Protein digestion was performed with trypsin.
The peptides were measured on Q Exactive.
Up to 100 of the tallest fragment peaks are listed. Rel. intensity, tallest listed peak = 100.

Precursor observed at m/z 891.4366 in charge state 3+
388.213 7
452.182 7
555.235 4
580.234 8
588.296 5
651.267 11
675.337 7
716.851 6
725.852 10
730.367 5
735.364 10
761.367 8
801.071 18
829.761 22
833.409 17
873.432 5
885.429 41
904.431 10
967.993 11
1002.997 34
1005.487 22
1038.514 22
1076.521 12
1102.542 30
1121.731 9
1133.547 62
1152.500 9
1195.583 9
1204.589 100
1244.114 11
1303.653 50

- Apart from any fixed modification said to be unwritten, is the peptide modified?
  No, there is none to report.

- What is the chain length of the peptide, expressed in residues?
  A total of 30 residues.

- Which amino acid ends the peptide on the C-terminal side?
  Residue: lysine (K).

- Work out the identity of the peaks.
  388.213 y4, 588.296 y6, 675.337 y7, 833.409 y9, 904.431 y10, 1005.487 y11, 1076.521 y12, 1133.547 y13, 1204.589 y14, 1303.653 y15, 1002.997 y23++, 1038.514 y24++, 1102.542 y25++, 1195.583 y27++, 1244.114 y28++, 452.182 b5-NH3, 580.234 b6-NH3, 651.267 b7-NH3, 1152.500 b13-H2O, 725.852 b16-H2O++, 761.367 b17-H2O++, 885.429 precursor-H2O+++

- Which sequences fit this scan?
  QGPGEQAAGSASEAKVAGATASASAESGPK
Match confidence: 99%